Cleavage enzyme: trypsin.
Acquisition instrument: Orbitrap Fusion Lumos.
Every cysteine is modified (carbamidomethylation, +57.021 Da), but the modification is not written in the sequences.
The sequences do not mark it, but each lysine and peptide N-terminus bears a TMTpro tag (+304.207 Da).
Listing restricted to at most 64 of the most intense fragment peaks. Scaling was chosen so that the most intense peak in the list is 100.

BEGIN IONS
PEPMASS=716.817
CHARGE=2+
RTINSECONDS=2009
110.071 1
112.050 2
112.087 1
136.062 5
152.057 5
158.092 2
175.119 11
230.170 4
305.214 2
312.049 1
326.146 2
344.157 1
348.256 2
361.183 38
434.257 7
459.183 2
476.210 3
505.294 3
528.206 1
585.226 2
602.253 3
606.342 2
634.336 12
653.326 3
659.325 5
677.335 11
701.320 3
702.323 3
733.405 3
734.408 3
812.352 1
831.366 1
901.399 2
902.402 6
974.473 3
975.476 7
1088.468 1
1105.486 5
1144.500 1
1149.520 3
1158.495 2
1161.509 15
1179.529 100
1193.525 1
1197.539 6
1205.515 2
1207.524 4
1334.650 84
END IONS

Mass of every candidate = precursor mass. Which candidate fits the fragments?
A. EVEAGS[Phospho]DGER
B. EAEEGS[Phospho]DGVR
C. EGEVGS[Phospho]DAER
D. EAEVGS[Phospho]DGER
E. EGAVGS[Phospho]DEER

The answer is D. Ion matches (b and y): 5 for A, 4 for B, 2 for C, 7 for D and 2 for E.

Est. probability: 0.99
What each peak is: [(175.119, "y1"), (361.183, "y3"), (476.210, "y4"), (434.257, "b1"), (505.294, "b2"), (634.336, "b3"), (733.405, "b4"), (158.092, "y1-NH3"), (344.157, "y3-NH3"), (459.183, "y4-NH3"), (602.253, "y6-H3PO4"), (701.320, "y7-H3PO4"), (901.399, "y9-H3PO4"), (974.473, "b7-H3PO4"), (606.342, "a3"), (112.087, "immonium R-NH3"), (305.214, "whole tag")]